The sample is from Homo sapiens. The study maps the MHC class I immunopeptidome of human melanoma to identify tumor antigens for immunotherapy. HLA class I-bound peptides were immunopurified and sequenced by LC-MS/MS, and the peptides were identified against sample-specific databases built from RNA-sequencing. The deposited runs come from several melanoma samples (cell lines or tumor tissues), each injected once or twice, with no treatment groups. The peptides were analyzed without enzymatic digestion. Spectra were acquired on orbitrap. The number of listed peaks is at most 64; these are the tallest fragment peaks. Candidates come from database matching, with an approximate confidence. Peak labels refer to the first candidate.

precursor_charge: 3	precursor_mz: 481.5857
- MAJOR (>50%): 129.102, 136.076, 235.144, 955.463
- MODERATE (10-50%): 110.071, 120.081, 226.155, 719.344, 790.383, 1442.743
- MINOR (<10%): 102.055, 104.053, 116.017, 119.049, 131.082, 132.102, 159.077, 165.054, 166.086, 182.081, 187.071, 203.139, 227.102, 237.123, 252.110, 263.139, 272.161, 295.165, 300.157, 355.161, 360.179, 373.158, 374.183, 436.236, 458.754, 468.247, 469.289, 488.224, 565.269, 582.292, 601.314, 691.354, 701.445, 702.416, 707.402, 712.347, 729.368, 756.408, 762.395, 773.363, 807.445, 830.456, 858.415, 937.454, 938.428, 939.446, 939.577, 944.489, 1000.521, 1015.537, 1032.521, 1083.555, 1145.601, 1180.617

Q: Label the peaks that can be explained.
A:
y1 +F: 166.086
y2 +A: 237.123
y3 +H: 374.183
y4 +N: 488.224
y5 +L: 601.314
y6 +Q: 729.368
y7 +E: 858.415
y8 +P: 955.463
y9 +K: 1083.555
y10 +P: 1180.617
b2 +VY: 263.139
y6-NH3: 712.347
y8-H2O: 937.454
y8-NH3: 938.428
y10-NH3++: 582.292
a2: 235.144
precursor: 1442.743
int(PK): 226.155
int(PE): 227.102
int(NH): 252.110
int(PEQ): 355.161
int(PEQL): 468.247
int(PEQLNH): 719.344
imm E: 102.055
imm H: 110.071
imm F: 120.081
imm Y: 136.076

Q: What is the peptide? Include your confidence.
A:
* VYPKPEQLNHAF | confident

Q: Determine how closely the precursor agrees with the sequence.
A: Compared with the calculated m/z (481.5857), the error amounts to -0.1 ppm.

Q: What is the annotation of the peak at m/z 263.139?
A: m/z 263.139, ion b2, the first 2 residues (VY), charge 1+.